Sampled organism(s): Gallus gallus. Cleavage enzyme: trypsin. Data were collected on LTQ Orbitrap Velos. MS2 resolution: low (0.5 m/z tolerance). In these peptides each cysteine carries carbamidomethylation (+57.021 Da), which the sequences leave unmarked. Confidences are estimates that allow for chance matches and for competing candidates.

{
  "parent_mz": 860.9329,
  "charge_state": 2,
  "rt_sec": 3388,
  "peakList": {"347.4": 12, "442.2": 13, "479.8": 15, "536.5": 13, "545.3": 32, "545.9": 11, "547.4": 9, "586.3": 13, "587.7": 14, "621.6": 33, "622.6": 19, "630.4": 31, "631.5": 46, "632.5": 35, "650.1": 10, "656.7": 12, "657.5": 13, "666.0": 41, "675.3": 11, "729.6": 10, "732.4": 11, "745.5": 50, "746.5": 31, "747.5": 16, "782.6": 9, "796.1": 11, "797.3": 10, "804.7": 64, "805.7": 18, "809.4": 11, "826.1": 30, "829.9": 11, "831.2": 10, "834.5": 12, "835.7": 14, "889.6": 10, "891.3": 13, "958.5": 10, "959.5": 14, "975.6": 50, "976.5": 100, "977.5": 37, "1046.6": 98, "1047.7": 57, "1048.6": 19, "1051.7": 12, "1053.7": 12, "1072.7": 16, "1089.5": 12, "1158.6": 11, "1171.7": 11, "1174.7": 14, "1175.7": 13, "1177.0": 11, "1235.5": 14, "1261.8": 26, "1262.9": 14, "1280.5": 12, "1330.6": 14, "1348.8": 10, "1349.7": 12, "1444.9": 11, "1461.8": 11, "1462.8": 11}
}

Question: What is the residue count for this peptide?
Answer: It contains 17 residues.

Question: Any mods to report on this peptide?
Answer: Yes, report acetylation on the N-terminus.

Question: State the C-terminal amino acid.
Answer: Lysine (K)

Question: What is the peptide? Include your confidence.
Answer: [Acetyl]-ASGSDSKADDLSTAILK (99%)

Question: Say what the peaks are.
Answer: 442.2 b5-H2O; 545.3 b11^2 or y5; 547.4 b6; 631.5 y12^2; 632.5 y6; 675.3 b7; 732.4 y14^2; 745.5 y7; 746.5 y7 M+1; 804.7 y16^2; 958.5 y9-NH3 or b10-H2O; 975.6 y9; 976.5 b10; 977.5 b10 M+1; 1046.6 y10; 1047.7 y10 M+1; 1089.5 b11; 1158.6 b12-H2O; 1174.7 y11; 1175.7 y11 M+1; 1261.8 y12; 1262.9 y12 M+1; 1330.6 b14-H2O; 1461.8 b15; 1462.8 b15 M+1

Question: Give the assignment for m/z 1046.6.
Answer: m/z 1046.6 is y10: the last 10 residues (ADDLSTAILK), charge 1+.

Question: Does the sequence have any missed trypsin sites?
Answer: 1: after K7.

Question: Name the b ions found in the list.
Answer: b6, b7, b10, b11 and b15.